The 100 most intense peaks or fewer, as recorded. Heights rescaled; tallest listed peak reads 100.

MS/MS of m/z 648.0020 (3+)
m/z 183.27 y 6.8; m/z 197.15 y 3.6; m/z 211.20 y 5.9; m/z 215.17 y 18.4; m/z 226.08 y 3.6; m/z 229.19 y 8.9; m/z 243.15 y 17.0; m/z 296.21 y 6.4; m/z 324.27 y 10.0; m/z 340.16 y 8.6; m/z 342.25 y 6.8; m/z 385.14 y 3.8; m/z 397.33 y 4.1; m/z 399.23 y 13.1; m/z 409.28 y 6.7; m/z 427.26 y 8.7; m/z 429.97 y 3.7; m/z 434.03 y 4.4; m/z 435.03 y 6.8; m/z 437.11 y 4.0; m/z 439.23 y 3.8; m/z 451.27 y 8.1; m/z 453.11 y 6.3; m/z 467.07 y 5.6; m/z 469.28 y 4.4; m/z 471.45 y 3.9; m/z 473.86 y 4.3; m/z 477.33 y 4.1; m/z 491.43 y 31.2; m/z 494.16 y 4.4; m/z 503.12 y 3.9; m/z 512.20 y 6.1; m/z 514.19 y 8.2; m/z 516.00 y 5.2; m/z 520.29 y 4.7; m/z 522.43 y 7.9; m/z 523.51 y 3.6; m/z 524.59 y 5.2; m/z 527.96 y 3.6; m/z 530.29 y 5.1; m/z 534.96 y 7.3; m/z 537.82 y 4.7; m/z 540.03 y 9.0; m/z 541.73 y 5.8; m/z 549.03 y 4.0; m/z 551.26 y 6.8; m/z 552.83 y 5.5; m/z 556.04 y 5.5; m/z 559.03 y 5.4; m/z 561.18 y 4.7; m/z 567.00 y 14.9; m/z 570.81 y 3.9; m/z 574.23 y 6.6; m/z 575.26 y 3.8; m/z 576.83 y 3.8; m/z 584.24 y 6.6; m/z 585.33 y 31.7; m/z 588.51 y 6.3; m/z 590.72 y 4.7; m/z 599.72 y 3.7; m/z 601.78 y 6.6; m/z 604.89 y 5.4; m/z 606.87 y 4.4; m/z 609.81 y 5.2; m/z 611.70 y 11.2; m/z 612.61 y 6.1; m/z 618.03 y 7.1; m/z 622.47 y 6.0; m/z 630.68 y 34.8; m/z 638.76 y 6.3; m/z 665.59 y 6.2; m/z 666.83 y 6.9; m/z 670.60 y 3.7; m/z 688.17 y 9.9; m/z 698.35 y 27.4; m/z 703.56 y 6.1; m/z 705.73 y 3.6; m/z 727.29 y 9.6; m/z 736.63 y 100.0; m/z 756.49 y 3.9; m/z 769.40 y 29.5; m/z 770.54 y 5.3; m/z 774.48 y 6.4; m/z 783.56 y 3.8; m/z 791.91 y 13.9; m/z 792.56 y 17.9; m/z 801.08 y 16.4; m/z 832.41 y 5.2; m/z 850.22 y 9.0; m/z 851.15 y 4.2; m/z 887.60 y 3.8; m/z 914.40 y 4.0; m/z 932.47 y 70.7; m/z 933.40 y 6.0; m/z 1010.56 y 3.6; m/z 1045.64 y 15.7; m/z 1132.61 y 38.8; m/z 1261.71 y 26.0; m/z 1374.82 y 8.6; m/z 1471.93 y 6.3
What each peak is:
215.17	a2
243.15	b2
324.27	b3-H2O
342.25	b3
399.23	y3
491.43	y13+++
514.19	y4
567.00	y10++
585.33	y5
688.17	y12++
698.35	y6
727.29	y13-H2O++
736.63	y13++
769.40	y7
770.54	y7 isotope
791.91	y14-H2O++
801.08	y14++
850.22	y15++
932.47	y8
933.40	y8 isotope
1010.56	b9
1045.64	y9
1132.61	y10
1261.71	y11
1374.82	y12
Possible sequences:
1) ELVEPLESIYAIADHSR	0.99
Modified residues: none
Elemental formula: C86H136N22O29
Precursor error: -0.1 ppm
Matched intensity: 55%
Bond coverage: 13 of 16
Precursor neutral mass: 1940.984 Da
Stretches of unproven order: E1-L2, H15-R17

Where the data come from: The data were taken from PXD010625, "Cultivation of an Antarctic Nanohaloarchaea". Proteins were subjected to digestion with trypsin. Mass spectrometer: Orbitrap Fusion Lumos. Fragment masses are of low resolution, good to about 0.5 m/z.